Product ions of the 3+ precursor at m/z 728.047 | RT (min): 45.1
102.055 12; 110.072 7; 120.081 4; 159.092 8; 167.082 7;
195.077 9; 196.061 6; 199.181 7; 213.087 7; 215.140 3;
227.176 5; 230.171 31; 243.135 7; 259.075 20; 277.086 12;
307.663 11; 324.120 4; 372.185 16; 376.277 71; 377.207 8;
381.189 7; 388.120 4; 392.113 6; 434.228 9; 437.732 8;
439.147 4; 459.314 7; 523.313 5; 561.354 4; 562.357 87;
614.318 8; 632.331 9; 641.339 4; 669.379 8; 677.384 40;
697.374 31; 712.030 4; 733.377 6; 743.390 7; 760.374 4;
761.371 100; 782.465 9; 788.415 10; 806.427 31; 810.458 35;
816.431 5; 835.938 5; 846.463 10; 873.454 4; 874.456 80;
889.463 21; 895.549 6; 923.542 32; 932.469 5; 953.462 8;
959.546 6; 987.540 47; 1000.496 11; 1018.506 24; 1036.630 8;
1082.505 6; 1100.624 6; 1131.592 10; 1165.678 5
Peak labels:
ion	m/z
y1 +K(tmt)	376.277
y2 +W	562.357
y3 +D	677.384
y4 +E	806.427
y5 +M(ox)	953.462
y6 +E	1082.505
b1 +(tmt)-M(ox)	377.207
b2 +G	434.228
b4 +PT	632.331
b5 +E	761.371
b6 +L	874.456
b7 +L	987.540
b8 +I	1100.624
y4-H2O	788.415
y5-CH4SO	889.463
y6-CH4SO	1018.506
y7-CH4SO	1131.592
b4-H2O	614.318
b5-CH4SO	697.374
b6-CH4SO	810.458
b7-CH4SO	923.542
b8-CH4SO	1036.630
a5	733.377
a6	846.463
a7	959.546
int(LL-CO)	199.181
int(EL-CO)	215.140
int(LL)	227.176
int(EL)	243.135
int(EM(ox)-H2O)	259.075
int(EM(ox))	277.086
int(M(ox)ED)	392.113
imm(E)	102.055
imm(W)	159.092
intact tag	230.171
Ranked matches:
#1 (tmt)-M(ox)GPTELLIEM(ox)EDWK(tmt) (confidence 99%)
Modifications: a TMT 6/10/11-plex tag on the N-terminus, oxidation on M1, oxidation on M10 and a TMT 6/10/11-plex tag on K14
Theoretical neutral mass: 2181.1103 Da
Explained intensity: 81%
Bond coverage: 12 of 13
Measured neutral mass: 2181.119 Da
Order not fixed by the main ion series: P3-T4

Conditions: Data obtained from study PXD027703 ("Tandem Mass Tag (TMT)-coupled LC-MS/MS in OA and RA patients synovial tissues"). The sample analysed here came from Homo sapiens. Recorded for this sample: run type: fraction series; material: synovial tissue; mixed groups: rheumatoid arthritis pools and osteoarthritis pools; extract: high pH reversed-phase peptide fraction. The digestion used trypsin. Note that the data were acquired on Q Exactive with HCD fragmentation.